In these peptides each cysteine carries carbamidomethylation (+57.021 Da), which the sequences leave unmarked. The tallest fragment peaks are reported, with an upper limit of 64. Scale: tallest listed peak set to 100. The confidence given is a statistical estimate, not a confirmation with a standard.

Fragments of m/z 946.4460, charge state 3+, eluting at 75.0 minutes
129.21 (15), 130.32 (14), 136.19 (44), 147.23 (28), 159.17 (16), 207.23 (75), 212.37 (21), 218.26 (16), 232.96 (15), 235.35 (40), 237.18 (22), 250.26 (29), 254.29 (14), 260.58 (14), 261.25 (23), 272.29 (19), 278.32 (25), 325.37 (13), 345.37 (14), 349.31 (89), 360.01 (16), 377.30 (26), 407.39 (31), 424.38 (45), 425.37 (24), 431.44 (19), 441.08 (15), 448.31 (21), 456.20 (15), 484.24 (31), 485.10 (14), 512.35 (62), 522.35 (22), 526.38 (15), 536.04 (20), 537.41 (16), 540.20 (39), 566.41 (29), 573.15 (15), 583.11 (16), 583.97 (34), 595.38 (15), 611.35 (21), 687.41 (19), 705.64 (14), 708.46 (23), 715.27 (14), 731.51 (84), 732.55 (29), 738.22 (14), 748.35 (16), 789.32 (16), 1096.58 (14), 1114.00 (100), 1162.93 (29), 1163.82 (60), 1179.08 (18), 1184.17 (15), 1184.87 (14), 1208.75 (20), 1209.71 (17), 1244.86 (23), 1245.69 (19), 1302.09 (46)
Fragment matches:
m/z 147.23: y1
m/z 261.25: y2
m/z 424.38: y3
m/z 537.41: y4
m/z 1114.00: y19 2+
m/z 1163.82: y20 2+
m/z 1302.09: y22 2+
m/z 235.35: b2
m/z 349.31: b3
m/z 512.35: b4
m/z 611.35: b5
m/z 687.41: b12 2+
m/z 129.21: y1-H2O
m/z 207.23: a2
m/z 136.19: immonium Y
Hits:
1. AYNYVAQEVDGYHAFQ[Deamidated]TLTQIYNK, probability 0.35
2. AYNYVAQ[Deamidated]EVDGYHAFQTLTQIYNK, probability 0.30
3. AYNYVAQEVDGYHAFQTLTQ[Deamidated]IYNK, probability 0.15
The site of the modification is ambiguous.
Observed mass: 2836.316 Da

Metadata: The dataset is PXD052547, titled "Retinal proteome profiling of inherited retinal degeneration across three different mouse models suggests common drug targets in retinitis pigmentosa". The sample originates from Mus musculus. Sample details: material: retina; genotype: RhoP23H/WT heterozygous; health: retinitis pigmentosa model (autosomal dominant). The protease here was trypsin. How were the spectra acquired? On Orbitrap Fusion Lumos, using HCD. Fragment tolerance: 0.5 m/z.